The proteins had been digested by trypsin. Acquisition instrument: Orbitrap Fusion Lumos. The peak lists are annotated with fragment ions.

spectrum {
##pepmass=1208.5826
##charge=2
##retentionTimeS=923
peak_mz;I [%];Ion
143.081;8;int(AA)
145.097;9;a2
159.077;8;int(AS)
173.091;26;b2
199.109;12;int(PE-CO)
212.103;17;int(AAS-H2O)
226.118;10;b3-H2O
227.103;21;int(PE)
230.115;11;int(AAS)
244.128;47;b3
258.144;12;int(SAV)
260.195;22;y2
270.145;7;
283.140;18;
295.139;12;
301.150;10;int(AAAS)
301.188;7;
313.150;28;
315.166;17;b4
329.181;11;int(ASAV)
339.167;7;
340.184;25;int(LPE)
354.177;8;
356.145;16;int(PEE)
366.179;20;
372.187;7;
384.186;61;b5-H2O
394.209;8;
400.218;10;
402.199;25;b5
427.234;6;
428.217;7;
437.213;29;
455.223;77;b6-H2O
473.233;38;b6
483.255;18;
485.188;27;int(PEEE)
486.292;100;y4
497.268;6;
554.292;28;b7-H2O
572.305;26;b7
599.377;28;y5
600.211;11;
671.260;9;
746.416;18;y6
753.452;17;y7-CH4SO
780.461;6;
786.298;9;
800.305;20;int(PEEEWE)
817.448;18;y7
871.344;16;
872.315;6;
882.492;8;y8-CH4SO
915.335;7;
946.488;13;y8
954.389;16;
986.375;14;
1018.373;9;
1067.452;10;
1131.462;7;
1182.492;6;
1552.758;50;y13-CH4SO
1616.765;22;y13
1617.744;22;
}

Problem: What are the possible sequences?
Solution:
1) TAAASAVLDPEEEWEAM(ox)LPELK (prob. 0.99)